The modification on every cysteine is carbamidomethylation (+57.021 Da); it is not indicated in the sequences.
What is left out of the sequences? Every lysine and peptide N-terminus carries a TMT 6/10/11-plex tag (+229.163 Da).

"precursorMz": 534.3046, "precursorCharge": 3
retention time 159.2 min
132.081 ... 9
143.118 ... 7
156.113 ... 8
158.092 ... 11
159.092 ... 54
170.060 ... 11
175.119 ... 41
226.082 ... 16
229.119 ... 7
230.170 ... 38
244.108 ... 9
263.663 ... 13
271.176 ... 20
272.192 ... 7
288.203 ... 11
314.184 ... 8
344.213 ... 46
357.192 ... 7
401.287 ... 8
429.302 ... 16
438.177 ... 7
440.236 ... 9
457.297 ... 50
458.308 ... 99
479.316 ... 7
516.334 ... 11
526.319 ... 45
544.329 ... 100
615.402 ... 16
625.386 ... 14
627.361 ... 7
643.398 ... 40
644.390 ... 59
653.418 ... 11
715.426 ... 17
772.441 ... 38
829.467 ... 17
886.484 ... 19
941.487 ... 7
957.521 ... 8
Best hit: NLSVENAWGILR [0.99]
Mods: only the fixed ones | Molecular formula: C69[13C]4H118N19[15N]O20 | Calculated mass: 1599.8936 Da | Intensity explained: 89% | Bond coverage: 11 of 11 | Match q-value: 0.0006 | From protein: Eukaryotic translation initiation factor 3 subunit D (EIF3D, O15371) | Protein positions: 481-492 | Species: Homo sapiens | Neutral mass: 1599.892 Da | Order taken from the database: none
Labelled peaks:
m/z 175.119: y1 +R
m/z 288.203: y2 +L
m/z 401.287: y3 +I
m/z 458.308: y4 +G
m/z 644.390: y5 +W
m/z 715.426: y6 +A
m/z 829.467: y7 +N
m/z 344.213: b1 +N
m/z 457.297: b2 +L
m/z 544.329: b3 +S
m/z 643.398: b4 +V
m/z 772.441: b5 +E
m/z 886.484: b6 +N
m/z 957.521: b7 +A
m/z 158.092: y1-NH3
m/z 271.176: y2-NH3
m/z 627.361: y5-NH3
m/z 314.184: y5-NH3 2+
m/z 941.487: y8-NH3
m/z 526.319: b3-H2O
m/z 625.386: b4-H2O
m/z 429.302: a2
m/z 516.334: a3
m/z 615.402: a4
m/z 229.119: internal VE
m/z 244.108: internal WG
m/z 357.192: internal WGI
m/z 159.092: imm W
m/z 230.170: cleaved tag

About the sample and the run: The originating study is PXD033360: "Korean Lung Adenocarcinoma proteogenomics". The sample under study is from Homo sapiens. Sample details: material: lung tissue; clinical group: never-smoker lung adenocarcinoma without EGFR or ALK alteration; extract: tryptic peptides, high-pH reversed-phase fraction, global proteome; fraction: 10. Proteins were proteolysed with trypsin. MS instrument: Q Exactive | fragmentation: HCD.